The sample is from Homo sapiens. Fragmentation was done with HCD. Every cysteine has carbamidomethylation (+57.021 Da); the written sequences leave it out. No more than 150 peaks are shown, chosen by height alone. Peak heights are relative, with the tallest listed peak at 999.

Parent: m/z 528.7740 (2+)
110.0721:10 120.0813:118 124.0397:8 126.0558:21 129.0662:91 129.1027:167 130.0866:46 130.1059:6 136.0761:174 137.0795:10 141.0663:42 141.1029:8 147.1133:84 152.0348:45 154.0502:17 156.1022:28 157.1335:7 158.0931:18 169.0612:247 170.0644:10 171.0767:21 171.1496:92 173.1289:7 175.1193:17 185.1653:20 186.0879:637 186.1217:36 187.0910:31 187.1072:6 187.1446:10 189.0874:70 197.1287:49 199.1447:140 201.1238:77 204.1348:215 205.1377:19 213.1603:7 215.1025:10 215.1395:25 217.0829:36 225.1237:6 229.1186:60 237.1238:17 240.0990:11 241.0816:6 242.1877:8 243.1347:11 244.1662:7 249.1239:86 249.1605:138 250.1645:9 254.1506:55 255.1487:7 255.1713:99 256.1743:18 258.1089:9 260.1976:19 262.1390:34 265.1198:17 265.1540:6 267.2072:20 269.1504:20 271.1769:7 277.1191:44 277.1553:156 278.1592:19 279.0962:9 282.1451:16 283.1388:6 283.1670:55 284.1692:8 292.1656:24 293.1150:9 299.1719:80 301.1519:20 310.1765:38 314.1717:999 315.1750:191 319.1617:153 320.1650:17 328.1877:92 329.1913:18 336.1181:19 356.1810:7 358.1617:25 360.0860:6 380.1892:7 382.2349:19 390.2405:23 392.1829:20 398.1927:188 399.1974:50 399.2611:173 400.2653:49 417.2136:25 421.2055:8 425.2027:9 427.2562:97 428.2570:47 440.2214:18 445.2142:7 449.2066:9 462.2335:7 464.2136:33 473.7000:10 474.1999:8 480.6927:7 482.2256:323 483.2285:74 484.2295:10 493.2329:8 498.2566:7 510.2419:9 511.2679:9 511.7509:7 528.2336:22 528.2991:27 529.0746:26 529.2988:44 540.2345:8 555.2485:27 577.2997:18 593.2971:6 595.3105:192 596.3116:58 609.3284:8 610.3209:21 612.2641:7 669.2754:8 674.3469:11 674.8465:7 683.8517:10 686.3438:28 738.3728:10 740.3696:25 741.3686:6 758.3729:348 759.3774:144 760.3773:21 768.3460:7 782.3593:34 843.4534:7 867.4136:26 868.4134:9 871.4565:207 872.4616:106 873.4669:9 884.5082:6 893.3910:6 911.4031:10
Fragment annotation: 147.1133 (y1); 204.1348 (y2); 319.1617 (y3); 482.2256 (y4); 595.3105 (y5); 758.3729 (y6); 871.4565 (y7); 186.0879 (b2); 299.1719 (b3); 462.2335 (b4); 129.1027 (y1-H2O); 130.0866 (y1-NH3); 187.1072 (y2-NH3); 301.1519 (y3-H2O); 464.2136 (y4-H2O); 577.2997 (y5-H2O); 740.3696 (y6-H2O); 169.0612 (b2-NH3); 282.1451 (b3-NH3); 445.2142 (b4-NH3); 158.0931 (a2); 271.1769 (a3); 249.1605 (IY-CO internal); 277.1553 (IY internal); 279.0962 (YD internal); 336.1181 (YDG internal); 390.2405 (IYI internal); 392.1829 (IYD internal); 440.2214 (YIY internal); 449.2066 (IYDG internal); 555.2485 (YIYD internal); 136.0761 (imm Y); 130.1059 (y1-H2O isotope); 137.0795 (imm Y isotope); 170.0644 (b2-NH3 isotope); 187.0910 (b2 isotope); 205.1377 (y2 isotope); 250.1645 (IY-CO internal isotope); 278.1592 (IY internal isotope); 320.1650 (y3 isotope); 483.2285 (y4 isotope); 484.2295 (y4 2nd isotope); 596.3116 (y5 isotope); 741.3686 (y6-H2O isotope); 759.3774 (y6 isotope); 760.3773 (y6 2nd isotope); 872.4616 (y7 isotope); 873.4669 (y7 2nd isotope)
Proposed peptide: GQIYIYDGK (prob. 99%)
Calculated mass: 1055.5288 Da | Bond coverage: 7 of 8 | From protein: WD repeat-containing protein 1 (WDR1, O75083) | Residues the ladder does not order: G1-Q2